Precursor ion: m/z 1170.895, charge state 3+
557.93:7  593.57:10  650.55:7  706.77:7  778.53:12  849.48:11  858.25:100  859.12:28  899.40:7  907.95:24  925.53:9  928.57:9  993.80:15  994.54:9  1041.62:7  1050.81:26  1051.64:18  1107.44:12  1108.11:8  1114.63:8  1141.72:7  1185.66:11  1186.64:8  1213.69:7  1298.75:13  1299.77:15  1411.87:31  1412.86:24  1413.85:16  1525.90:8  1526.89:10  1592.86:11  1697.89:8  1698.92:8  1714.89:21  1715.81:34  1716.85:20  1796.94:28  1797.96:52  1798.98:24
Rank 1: [TMT6plex]-VPNDC[Carbamidomethyl]LGEALINGDVPM[Oxidation]EEATDFSEADK[TMT6plex]
Confidence in the match: 90%
Other candidates: none
Modifications: a TMT 6/10/11-plex tag on the N-terminus, carbamidomethylation on C5, oxidation on M17 and a TMT 6/10/11-plex tag on K28
Cleavages seen: 11 of 27
Protein's organism: Homo sapiens
Neutral mass: 3509.663 Da
What each peak is: 778.53 -> y5+ | 925.53 -> y6+ | 1141.72 -> y8+ | 1714.89 -> y13+ | 858.25 -> y13++ | 993.80 -> y16++ | 1050.81 -> y17++ | 1107.44 -> y18++ | 928.57 -> b6+ | 1114.63 -> b8+ | 557.93 -> b8++ | 593.57 -> b9++ | 1298.75 -> b10+ | 1411.87 -> b11+ | 1525.90 -> b12+ | 1697.89 -> b14+ | 849.48 -> b14++ | 1796.94 -> b15+ | 1041.62 -> y17-H2O++ | 1185.66 -> b9+ or b20++ | 1412.86 -> b11+ iso1 | 1698.92 -> b14+ iso1

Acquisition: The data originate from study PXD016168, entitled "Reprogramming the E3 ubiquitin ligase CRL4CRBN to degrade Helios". The biological source of the sample is Homo sapiens. Sample details: run type: fraction series; strain: Jurkat; material: cells; health: T-cell acute lymphoblastic leukemia cell line; time: 4 hours; tmt channels: vehicle (DMSO) x3, ALV1 1 µM, ALV2 1 µM; fraction: 12. Proteolytic enzyme: trypsin. Note that the data were acquired on Orbitrap Fusion Lumos with CID fragmentation. Expect fragment mass errors of up to 0.5 m/z.